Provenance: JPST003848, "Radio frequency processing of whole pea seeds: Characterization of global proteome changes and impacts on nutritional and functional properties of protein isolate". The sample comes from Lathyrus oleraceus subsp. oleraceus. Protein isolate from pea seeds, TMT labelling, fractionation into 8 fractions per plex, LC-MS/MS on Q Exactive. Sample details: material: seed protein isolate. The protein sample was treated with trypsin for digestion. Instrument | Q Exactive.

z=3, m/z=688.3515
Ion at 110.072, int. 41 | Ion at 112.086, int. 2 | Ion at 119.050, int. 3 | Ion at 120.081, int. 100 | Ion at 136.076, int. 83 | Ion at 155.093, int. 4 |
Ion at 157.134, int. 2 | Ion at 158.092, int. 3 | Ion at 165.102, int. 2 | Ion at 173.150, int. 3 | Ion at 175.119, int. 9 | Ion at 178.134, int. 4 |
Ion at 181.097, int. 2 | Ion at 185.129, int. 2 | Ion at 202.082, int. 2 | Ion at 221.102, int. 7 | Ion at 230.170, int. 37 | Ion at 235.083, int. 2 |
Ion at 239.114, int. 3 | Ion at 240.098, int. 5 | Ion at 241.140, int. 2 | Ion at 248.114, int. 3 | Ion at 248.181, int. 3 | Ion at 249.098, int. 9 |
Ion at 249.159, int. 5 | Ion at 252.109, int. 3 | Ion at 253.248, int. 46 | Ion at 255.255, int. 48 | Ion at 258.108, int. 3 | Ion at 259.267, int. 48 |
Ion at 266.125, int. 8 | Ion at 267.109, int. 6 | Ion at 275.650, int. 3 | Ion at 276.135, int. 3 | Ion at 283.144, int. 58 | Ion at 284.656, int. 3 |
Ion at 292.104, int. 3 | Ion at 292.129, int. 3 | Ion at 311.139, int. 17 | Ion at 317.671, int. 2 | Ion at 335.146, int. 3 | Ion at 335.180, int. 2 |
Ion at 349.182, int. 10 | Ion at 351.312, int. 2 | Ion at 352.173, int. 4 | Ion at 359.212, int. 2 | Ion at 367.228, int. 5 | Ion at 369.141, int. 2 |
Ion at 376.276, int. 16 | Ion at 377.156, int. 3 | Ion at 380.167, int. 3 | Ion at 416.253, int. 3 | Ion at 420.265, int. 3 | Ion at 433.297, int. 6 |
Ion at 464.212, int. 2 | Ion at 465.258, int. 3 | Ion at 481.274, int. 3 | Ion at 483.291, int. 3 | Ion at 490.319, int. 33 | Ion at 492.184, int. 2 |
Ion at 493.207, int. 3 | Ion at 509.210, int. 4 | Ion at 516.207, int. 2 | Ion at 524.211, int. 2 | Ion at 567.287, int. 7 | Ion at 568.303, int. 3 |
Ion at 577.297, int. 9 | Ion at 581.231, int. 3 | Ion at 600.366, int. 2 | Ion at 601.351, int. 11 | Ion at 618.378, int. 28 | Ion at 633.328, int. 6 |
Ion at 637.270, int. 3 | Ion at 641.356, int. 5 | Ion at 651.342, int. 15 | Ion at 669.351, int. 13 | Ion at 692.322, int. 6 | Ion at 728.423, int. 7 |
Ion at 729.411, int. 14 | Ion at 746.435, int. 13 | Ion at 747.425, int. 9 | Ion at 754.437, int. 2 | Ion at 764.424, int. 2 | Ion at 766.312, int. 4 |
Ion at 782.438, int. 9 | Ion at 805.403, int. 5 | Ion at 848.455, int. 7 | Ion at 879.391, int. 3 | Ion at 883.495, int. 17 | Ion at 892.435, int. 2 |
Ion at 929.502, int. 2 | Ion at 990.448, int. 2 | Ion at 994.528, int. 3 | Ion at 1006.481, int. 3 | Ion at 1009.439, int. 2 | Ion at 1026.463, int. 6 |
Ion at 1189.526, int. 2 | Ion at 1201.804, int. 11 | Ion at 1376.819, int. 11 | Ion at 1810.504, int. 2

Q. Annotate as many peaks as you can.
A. 175.119 = y1+ | 349.182 = y3+ | 464.212 = y4+ | 577.297 = y5+ | 692.322 = y6+ | 805.403 = y7+ | 892.435 = y8+ | 1006.481 = y9+ | 367.228 = b1+ | 481.274 = b2+ | 241.140 = b2++ | 568.303 = b3+ | 284.656 = b3++ | 669.351 = b4+ | 335.180 = b4++ | 782.438 = b5+ | 929.502 = b6+ | 465.258 = b6++ | 158.092 = y1-NH3+ | 275.650 = b3-H2O++ | 651.342 = b4-H2O+ | 764.424 = b5-H2O+ | 641.356 = a4+ | 754.437 = a5+ | 110.072 = Imm-H | 112.086 = Imm-R-NH3 | 120.081 = Imm-F | 230.170 = intact tag

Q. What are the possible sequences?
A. (tmt)-HNSTIFQNSIDLDSSR 99%

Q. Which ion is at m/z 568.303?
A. Ion: b3+. m/z: 568.303. Corresponds to the first 3 residues (HNS), charge 1+.

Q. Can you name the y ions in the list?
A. y1, y3, y4, y5, y6, y7, y8 and y9.

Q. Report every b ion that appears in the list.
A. b1, b2, b3, b4, b5 and b6.

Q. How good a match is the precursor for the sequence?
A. m/z calculated: 688.3500. Resulting error: +2.1 ppm.